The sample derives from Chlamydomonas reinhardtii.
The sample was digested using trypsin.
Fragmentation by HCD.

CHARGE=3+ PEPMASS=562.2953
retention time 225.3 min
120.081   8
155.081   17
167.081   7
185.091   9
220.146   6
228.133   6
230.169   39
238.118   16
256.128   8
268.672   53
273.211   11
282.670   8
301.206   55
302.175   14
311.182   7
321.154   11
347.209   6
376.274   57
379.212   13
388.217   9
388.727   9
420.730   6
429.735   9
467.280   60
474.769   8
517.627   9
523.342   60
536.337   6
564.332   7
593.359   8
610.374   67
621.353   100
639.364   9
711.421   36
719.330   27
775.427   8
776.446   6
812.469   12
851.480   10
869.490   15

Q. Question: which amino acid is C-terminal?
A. Residue: lysine (K).

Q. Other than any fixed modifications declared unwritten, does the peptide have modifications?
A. Yes, the peptide carries a TMT 6/10/11-plex tag on the N-terminus, phosphorylation on S3 and a TMT 6/10/11-plex tag on K12.

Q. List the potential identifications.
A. (tmt)-APS(ph)PGPGTTSFK(tmt) (99%)

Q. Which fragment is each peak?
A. 120.081: Imm-F, 155.081: internal PG, 230.169: intact tag, 238.118: internal PGT-H2O, 256.128: internal PGT, 273.211: a1, 301.206: b1, 347.209: y4-H2O^2, 376.274: y1, 467.280: b3-H3PO4, 474.769: y7-H2O^2, 523.342: y2, 564.332: b4-H3PO4, 610.374: y3, 621.353: b5-H3PO4, 711.421: y4, 719.330: b5, 775.427: b7-H3PO4, 812.469: y5, 851.480: y6-H2O, 869.490: y6

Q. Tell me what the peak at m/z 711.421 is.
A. What appears at m/z 711.421 is y4, namely the last 4 residues (TSFK), charge 1+.